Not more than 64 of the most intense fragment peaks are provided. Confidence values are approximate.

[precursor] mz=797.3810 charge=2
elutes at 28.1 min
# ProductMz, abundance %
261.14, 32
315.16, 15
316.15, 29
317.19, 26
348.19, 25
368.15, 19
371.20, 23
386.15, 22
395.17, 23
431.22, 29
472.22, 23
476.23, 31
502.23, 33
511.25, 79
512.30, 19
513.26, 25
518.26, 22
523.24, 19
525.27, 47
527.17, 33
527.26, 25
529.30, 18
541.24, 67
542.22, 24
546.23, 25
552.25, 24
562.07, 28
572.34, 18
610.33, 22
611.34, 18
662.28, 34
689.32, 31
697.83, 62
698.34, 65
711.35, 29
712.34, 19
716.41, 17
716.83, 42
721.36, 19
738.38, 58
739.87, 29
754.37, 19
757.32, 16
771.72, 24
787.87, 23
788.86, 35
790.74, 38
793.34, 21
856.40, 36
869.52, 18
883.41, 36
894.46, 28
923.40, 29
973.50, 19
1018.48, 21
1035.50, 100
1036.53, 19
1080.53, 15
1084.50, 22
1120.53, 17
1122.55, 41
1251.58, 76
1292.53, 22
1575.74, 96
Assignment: WGVESPEAQVYGGSK (prob. 99%)
Chemical formula: C71H104N18O24; Theoretical neutral mass: 1592.7471 Da; Precursor mass error: +0.2 ppm; Bonds covered: 7 of 14; Source protein: J domain-containing protein (CHLRE_16g690400v5, A0A2K3CU73); Location: 200-214; Organism: Chlamydomonas reinhardtii; Observed mass: 1592.747 Da
Ions assigned:
- y10, 1035.50
- y5, 511.25
- y12, 1251.58
- b5-H2O, 541.24
- y7, 738.38
- internal PEAQV, 525.27
- y11, 1122.55
- b8, 856.40
- p-NH3++, 788.86
- internal VES, 316.15
- y4, 348.19
- b4, 472.22
- y6, 610.33
- y10++, 518.26
- y10-NH3, 1018.48
- y7-NH3, 721.36

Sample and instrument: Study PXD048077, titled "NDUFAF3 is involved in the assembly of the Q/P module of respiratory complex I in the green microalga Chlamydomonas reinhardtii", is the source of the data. Source organism: Chlamydomonas reinhardtii. Experimental condition: material: purified mitochondria; extract: immunoprecipitation eluate. Digestion enzyme: trypsin. Spectra were acquired on Q Exactive.